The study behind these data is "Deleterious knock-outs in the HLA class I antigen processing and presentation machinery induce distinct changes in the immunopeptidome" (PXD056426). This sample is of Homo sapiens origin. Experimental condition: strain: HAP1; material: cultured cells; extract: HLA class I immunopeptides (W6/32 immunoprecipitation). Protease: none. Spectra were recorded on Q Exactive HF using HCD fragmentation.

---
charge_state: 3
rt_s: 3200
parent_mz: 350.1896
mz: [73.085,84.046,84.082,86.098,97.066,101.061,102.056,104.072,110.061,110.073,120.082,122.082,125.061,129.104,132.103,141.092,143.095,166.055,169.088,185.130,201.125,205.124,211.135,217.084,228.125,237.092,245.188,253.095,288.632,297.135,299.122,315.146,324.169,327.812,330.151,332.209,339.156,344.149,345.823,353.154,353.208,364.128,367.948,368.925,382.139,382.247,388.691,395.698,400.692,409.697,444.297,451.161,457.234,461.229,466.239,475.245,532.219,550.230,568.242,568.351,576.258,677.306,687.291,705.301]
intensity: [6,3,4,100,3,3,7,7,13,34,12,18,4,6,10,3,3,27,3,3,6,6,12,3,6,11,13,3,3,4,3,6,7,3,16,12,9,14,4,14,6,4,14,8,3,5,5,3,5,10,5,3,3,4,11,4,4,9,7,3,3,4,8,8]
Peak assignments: y1 = 132.103 | y2 = 245.188 | y3 = 382.247 | y5 = 568.351 | y6^2 = 353.208 | y8^2 = 475.245 | b3 = 344.149 | b5 = 568.242 | y8-18^2 = 466.239 | b5-18 = 550.230 | a2 = 201.125 | int HSV = 324.169 | int EDH-18 = 364.128 | int EDH = 382.139 | int HSVH = 461.229 | imm. E-18 = 84.046 | imm. L/I = 86.098 | imm. E = 102.056 | imm. H = 110.073
Candidate sequences:
1) VEDHSVHLL, firm, 99%
Observed mass: 1047.547 Da
Order taken from the database: E2-D3